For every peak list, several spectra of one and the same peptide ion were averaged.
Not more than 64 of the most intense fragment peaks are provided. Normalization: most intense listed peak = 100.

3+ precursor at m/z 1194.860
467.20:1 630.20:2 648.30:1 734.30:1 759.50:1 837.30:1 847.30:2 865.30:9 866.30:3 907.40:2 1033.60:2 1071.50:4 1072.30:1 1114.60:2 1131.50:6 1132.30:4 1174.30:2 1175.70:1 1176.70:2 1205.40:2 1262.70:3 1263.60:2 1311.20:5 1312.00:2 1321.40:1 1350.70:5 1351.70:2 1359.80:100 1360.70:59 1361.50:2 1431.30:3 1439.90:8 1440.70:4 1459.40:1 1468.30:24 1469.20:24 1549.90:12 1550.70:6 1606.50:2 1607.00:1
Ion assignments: 1359.80 (y24(2+)), 1468.30 (y26(2+)), 1549.90 (y27(2+)), 865.30 (b7), 1439.90 (y25(2+)), 1131.50 (y20(2+)), 1350.70 (y24-H2O(2+)), 1311.20 (y23(2+)), 1071.50 (y28(3+)), 1262.70 (y22(2+)), 866.30 (b7 13C), 847.30 (b7-H2O), 1033.60 (y27(3+)), 1606.50 (y28(2+))
Top candidate: EIELYGC(+57.02)PPDFPEEEEEEEESSAKPGDIVMK, good, 90%
Mods: carbamidomethylation on C7 | Calculated mass: 3581.5589 Da | Intensity explained: 59%

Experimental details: Origin (species): Rattus norvegicus. Fragment ions were generated by CID. Low-resolution MS/MS; allow 0.5 m/z on fragment masses.